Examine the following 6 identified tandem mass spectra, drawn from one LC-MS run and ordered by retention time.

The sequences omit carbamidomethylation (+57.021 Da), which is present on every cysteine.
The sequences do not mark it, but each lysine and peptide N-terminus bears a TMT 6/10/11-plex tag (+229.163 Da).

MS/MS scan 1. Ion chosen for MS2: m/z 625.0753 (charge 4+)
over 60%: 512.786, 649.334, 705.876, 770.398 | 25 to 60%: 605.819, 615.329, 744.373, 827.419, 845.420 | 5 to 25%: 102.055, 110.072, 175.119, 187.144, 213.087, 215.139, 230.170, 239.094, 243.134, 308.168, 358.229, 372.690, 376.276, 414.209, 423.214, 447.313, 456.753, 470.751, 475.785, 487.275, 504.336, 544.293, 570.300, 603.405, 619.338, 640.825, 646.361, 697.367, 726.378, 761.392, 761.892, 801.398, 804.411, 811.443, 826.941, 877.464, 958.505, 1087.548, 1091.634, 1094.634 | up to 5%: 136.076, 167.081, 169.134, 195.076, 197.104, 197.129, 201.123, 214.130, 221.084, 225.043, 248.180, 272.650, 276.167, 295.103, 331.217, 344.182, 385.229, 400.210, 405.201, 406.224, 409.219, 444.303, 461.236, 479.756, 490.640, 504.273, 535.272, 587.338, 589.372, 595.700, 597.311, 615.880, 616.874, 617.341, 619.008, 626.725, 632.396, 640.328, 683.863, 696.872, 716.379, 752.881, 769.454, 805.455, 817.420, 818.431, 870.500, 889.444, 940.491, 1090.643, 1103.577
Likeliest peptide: QEGAETLELSADGRPVTTHTR
How sure: 99%
Close rivals: n/a
Source protein: Vesicular glutamate transporter 1 (Slc17a7, Q3TXX4)
Position in protein: 27-47
Fragment ions: 102.055 = Imm-E, 110.072 = Imm-H, 169.134 = internal-PV-CO, 175.119 = y1, 187.144 = internal-TL-CO, 197.129 = internal-PV, 201.123 = internal-LS, 214.130 = internal-GR, 215.139 = internal-TL, 230.170 = tag ion, 243.134 = internal-LE, 276.167 = y2, 308.168 = y5²⁺, 344.182 = internal-ETL, 358.229 = b1, 406.224 = y7²⁺, 487.275 = b2, 504.273 = y9-NH3²⁺, 512.786 = y9²⁺, 544.293 = b3, 570.300 = y10²⁺, 587.338 = a4, 605.819 = y11²⁺, 615.329 = b4, 640.328 = y12-H2O²⁺, 640.825 = y12-NH3²⁺, 649.334 = y12²⁺, 696.872 = y13-H2O²⁺, 697.367 = y6-NH3, 705.876 = y13²⁺, 716.379 = a5, 744.373 = b5, 761.392 = y14-H2O²⁺, 761.892 = y14-NH3²⁺, 770.398 = y14²⁺, 811.443 = y7, 817.420 = a6, 818.431 = y15-NH3²⁺, 826.941 = y15²⁺, 845.420 = b6, 877.464 = y16²⁺, 940.491 = b7-H2O, 958.505 = b7, 1087.548 = b8

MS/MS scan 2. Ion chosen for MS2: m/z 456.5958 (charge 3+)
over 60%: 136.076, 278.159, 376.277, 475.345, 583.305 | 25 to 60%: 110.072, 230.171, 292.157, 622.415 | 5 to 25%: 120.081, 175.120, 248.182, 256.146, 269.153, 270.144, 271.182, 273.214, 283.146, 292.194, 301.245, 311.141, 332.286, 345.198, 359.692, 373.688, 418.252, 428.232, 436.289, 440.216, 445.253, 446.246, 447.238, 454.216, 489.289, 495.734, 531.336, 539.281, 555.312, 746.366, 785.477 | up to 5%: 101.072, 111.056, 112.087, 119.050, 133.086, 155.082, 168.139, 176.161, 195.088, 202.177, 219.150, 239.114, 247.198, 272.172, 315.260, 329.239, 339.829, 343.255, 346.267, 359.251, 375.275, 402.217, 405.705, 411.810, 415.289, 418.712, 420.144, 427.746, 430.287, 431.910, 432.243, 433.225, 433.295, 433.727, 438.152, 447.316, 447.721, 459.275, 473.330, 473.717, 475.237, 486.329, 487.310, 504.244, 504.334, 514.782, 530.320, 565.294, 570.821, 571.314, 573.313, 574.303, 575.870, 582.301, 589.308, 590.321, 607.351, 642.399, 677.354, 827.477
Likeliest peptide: DTHYFVK
How sure: 99%
Close rivals: n/a
Fragment ions: 110.072 = Imm-H, 120.081 = Imm-F, 136.076 = Imm-Y, 230.171 = tag ion, 239.114 = internal-TH, 283.146 = internal-YF-CO, 292.157 = b3²⁺, 311.141 = internal-YF, 345.198 = b1, 359.251 = y1-NH3, 373.688 = b4²⁺, 376.277 = y1, 418.252 = a2, 428.232 = b2-H2O, 446.246 = b2, 475.345 = y2, 555.312 = a3, 565.294 = b3-H2O, 583.305 = b3, 622.415 = y3, 746.366 = b4, 785.477 = y4

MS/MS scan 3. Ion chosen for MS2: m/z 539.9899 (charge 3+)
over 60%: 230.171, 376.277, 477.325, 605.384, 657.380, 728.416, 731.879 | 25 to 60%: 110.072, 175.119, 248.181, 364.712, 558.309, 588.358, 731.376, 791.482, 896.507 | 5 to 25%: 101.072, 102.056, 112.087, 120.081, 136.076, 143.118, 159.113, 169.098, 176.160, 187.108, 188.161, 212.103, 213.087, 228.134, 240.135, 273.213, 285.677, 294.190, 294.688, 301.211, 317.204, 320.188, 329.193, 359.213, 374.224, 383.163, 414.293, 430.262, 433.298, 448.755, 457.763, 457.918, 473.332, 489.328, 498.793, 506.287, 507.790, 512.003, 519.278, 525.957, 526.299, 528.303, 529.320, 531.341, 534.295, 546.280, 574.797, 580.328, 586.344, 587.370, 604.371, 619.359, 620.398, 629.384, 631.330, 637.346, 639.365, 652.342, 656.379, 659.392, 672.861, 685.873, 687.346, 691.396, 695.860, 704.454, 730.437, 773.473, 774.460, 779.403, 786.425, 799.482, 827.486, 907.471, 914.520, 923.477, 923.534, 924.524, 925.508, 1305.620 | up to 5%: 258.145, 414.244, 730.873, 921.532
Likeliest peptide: SGPSVAVSVQTK
How sure: 99%
Close rivals: n/a
Source protein: WW domain-binding protein 11 (Wbp11, Q923D5)
Position in protein: 615-626
Fragment ions: 101.072 = Imm-Q, 230.171 = tag ion, 240.135 = internal-SVA-H2O, 258.145 = internal-SVA, 294.190 = y3-H2O²⁺, 317.204 = b1, 374.224 = b2, 376.277 = y1, 477.325 = y2, 558.309 = b4, 587.370 = y3-H2O, 588.358 = y3-NH3, 605.384 = y3, 629.384 = a5, 639.365 = b5-H2O, 657.380 = b5, 704.454 = y4, 728.416 = b6, 773.473 = y5-H2O, 774.460 = y5-NH3, 791.482 = y5, 827.486 = b7, 896.507 = b8-H2O, 914.520 = b8

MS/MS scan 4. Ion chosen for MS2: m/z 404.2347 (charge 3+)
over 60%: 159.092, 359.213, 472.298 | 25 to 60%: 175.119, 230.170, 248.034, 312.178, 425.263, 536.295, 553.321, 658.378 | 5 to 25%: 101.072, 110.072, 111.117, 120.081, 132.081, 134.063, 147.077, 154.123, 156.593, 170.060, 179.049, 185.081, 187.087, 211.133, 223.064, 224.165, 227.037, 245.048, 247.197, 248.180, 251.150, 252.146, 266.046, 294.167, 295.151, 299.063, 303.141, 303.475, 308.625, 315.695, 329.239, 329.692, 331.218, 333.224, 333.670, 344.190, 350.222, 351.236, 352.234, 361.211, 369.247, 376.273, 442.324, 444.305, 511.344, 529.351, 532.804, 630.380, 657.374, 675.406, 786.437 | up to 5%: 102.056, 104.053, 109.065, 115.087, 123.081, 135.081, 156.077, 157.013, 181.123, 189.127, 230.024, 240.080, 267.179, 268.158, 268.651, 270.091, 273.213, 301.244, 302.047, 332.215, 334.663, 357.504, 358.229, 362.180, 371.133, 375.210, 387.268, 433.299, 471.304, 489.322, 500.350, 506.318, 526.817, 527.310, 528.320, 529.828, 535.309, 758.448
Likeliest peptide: ELWQIHR
How sure: 99%
Close rivals: n/a
Source protein: Ribosomal protein S6 kinase delta-1 (Rps6kc1, Q8BLK9)
Position in protein: 63-69
Fragment ions: 101.072 = Imm-Q, 102.056 = Imm-E, 110.072 = Imm-H, 156.593 = y2²⁺, 159.092 = Imm-W, 175.119 = y1, 230.170 = tag ion, 251.150 = internal-IH, 268.651 = y4-NH3²⁺, 294.167 = y2-H2O, 295.151 = y2-NH3, 312.178 = y2, 331.218 = a1, 359.213 = b1, 425.263 = y3, 444.305 = a2, 472.298 = b2, 535.309 = y4-H2O, 536.295 = y4-NH3, 553.321 = y4, 630.380 = a3, 658.378 = b3, 786.437 = b4

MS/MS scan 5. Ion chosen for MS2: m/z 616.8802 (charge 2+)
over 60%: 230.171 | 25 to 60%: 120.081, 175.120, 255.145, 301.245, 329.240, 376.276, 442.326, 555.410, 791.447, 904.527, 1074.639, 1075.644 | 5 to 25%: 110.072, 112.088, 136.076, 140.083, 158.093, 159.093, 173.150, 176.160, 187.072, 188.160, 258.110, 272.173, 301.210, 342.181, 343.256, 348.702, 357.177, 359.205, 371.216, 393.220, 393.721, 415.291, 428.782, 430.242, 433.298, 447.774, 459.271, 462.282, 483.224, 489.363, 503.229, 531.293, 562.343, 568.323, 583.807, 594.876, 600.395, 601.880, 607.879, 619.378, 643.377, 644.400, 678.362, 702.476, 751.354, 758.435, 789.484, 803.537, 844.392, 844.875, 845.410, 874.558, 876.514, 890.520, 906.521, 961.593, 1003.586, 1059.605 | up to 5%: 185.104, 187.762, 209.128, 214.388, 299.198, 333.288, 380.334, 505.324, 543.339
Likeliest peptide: VLLFTASPR
How sure: 99%
Close rivals: n/a
Source protein: Ankyrin repeat- and BTB/POZ domain-containing protein 3 (Abtb3, Q6GQW0)
Position in protein: 944-952
Fragment ions: 112.088 = Imm-R-NH3, 120.081 = Imm-F, 158.093 = y1-NH3, 175.120 = y1, 230.171 = tag ion, 255.145 = y2-NH3, 272.173 = y2, 301.245 = a1, 329.240 = b1, 342.181 = y3-NH3, 357.177 = internal-TASP, 359.205 = y3, 430.242 = y4, 442.326 = b2, 531.293 = y5, 555.410 = b3, 607.879 = prec-H2O²⁺, 678.362 = y6, 702.476 = b4, 791.447 = y7, 803.537 = b5, 874.558 = b6, 904.527 = y8, 961.593 = b7

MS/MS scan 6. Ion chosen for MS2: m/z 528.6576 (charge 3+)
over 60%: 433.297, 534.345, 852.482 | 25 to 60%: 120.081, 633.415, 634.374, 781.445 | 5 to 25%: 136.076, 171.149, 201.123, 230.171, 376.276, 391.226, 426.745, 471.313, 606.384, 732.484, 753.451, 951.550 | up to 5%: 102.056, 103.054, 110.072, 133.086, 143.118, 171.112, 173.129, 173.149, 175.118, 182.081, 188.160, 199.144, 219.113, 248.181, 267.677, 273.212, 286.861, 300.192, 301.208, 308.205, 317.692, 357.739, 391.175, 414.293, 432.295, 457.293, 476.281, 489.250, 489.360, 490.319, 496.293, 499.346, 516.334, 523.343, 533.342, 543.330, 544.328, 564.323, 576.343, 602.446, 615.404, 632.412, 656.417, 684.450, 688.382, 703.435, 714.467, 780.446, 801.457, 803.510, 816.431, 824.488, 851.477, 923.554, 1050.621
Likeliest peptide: ALGYFAVVTGK
How sure: 99%
Close rivals: n/a
Fragment ions: 120.081 = Imm-F, 136.076 = Imm-Y, 143.118 = internal-LG-CO, 171.112 = internal-LG, 171.149 = internal-VV-CO, 173.129 = internal-VT-CO, 199.144 = internal-VV, 201.123 = internal-VT, 219.113 = internal-FA, 230.171 = tag ion, 267.677 = y3²⁺, 273.212 = a1, 300.192 = internal-VVT, 301.208 = b1, 308.205 = y4-H2O²⁺, 357.739 = y5-H2O²⁺, 376.276 = y1, 414.293 = b2, 433.297 = y2, 471.313 = b3, 516.334 = y3-H2O, 534.345 = y3, 606.384 = a4, 615.404 = y4-H2O, 633.415 = y4, 634.374 = b4, 714.467 = y5-H2O, 732.484 = y5, 753.451 = a5, 781.445 = b5, 824.488 = a6, 852.482 = b6, 923.554 = a7, 951.550 = b7, 1050.621 = b8

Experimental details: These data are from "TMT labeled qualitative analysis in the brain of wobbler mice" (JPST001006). Material from Mus musculus was analysed. Recorded for this sample: material: brain; tmt mix: wobbler and wild type; fraction: 12. Protein cleavage by trypsin. Data acquired on Q Exactive.